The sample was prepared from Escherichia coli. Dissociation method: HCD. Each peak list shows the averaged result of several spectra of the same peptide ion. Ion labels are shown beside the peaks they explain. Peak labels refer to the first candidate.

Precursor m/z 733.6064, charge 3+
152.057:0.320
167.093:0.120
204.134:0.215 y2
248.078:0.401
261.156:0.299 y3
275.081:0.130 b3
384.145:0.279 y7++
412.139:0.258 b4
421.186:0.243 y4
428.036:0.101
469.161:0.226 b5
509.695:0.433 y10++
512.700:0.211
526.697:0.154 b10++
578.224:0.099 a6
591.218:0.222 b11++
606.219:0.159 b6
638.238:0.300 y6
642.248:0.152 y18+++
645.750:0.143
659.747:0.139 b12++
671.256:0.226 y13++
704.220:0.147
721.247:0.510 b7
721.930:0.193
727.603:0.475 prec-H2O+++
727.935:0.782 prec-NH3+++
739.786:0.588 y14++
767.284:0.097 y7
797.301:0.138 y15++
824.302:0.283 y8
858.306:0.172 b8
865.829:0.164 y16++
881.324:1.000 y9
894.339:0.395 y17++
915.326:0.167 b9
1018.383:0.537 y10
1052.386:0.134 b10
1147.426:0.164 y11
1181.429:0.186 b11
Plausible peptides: {"C(+57.02)GGHGHDHGHEHGGEGC(+57.02)C(+57.02)GGK": "99%"}
PTMs: carbamidomethylation on C1, carbamidomethylation on C17 and carbamidomethylation on C18
Explained intensity: 85%
Bond coverage: 16 of 20
Protein: FKBP-type peptidyl-prolyl cis-trans isomerase SlyD (slyD, P0A9K9)
Protein positions: 168-188
Taxon: Escherichia coli
Stretches of unproven order: C1-G3, G16-C17, G20-K21